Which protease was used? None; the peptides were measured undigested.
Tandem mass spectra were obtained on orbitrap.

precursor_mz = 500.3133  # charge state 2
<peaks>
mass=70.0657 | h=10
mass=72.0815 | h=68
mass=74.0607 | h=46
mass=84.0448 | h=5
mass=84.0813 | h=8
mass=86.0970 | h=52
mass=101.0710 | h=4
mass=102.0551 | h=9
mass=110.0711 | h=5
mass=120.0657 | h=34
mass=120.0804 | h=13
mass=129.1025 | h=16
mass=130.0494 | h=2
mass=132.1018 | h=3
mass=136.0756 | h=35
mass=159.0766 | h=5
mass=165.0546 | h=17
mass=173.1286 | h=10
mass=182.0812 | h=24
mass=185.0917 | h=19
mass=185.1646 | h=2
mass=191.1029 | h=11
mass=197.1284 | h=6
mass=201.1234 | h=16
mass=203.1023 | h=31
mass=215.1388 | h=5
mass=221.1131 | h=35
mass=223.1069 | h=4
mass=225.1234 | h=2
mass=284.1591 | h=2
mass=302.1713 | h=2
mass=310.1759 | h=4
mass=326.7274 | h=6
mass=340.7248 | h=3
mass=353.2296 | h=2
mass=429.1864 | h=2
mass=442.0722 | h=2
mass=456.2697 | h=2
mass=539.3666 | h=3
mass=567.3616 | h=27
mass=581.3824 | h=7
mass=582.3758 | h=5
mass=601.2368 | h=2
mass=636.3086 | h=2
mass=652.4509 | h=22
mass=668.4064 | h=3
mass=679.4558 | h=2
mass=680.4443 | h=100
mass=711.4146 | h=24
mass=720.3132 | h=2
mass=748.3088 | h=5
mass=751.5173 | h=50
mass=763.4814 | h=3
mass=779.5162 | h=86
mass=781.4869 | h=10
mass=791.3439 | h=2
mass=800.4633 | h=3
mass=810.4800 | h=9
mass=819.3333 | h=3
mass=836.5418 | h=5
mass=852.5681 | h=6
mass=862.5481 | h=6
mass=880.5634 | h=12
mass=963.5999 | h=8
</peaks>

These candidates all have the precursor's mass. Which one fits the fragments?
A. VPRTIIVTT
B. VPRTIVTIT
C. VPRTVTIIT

A fits best.

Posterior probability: 0.99
Peak labels: {"70.0657": "immonium P", "72.0815": "immonium V", "74.0607": "immonium T", "86.0970": "immonium L/I", "102.0551": "y1-H2O", "120.0657": "y1", "173.1286": "internal VT-CO", "197.1284": "b2", "201.1234": "internal VT", "203.1023": "y2-H2O", "215.1388": "internal TI", "221.1131": "y2", "302.1713": "y3-H2O", "340.7248": "b6^2", "353.2296": "b3", "539.3666": "a5", "567.3616": "b5", "652.4509": "a6", "680.4443": "b6", "751.5173": "a7", "779.5162": "b7", "852.5681": "a8", "862.5481": "b8-H2O", "880.5634": "b8"}